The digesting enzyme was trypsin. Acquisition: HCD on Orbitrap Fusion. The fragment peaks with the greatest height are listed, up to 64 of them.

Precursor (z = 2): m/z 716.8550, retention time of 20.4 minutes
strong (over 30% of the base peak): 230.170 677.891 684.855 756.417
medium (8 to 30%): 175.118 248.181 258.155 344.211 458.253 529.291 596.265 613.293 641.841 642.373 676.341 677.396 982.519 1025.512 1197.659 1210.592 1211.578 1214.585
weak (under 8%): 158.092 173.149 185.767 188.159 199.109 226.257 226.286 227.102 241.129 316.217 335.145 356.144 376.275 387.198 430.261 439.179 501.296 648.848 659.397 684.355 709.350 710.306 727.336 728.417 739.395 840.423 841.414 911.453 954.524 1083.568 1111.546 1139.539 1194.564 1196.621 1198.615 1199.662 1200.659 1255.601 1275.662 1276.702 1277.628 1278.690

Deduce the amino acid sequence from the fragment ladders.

Precursor (2+) at m/z 716.8550: neutral mass 1431.695 Da.

From a start of one proton (1.007), the b ions read from the N-terminal end:
b1 344.211: +343.204 = N with the terminal +229.16
b2 458.253: +114.042 = N
b3 529.291: +71.038 = A
b4 642.373: +113.082 = L/I
b5 756.417: +114.044 = N
b7 982.519: +226.102 = a gap that could be E + P
b8 1111.546: +129.027 = E
Difference between MH+ less water and the last b ion: 303.15 = a gap that could be M(+15.99) + R

Together the steps give (tmt)-NNALN<226.102>E<303.15>, with each open stretch written as its mass. L stands for leucine or isoleucine, which have the same mass.

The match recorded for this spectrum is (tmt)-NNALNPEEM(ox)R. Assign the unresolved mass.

226.102: PE, 226.095 by calculation
303.15: M(ox)R, 303.137 by calculation
Total: 1431.698 Da calculated, 1431.695 Da from the precursor.

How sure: firm, 99%
Labelled peaks: 158.092 [y1-NH3]; 175.118 [y1]; 230.170 [whole tag]; 258.155 [y2-CH4SO]; 316.217 [a1]; 344.211 [b1]; 356.144 [int(PEE)]; 387.198 [y3-CH4SO]; 430.261 [a2]; 458.253 [b2]; 501.296 [a3]; 529.291 [b3]; 613.293 [y5-CH4SO]; 642.373 [b4]; 684.855 [precursor-CH4SO^2]; 727.336 [y6-CH4SO]; 728.417 [a5]; 739.395 [b5-NH3]; 756.417 [b5]; 840.423 [y7-CH4SO]; 911.453 [y8-CH4SO]; 982.519 [b7]; 1111.546 [b8]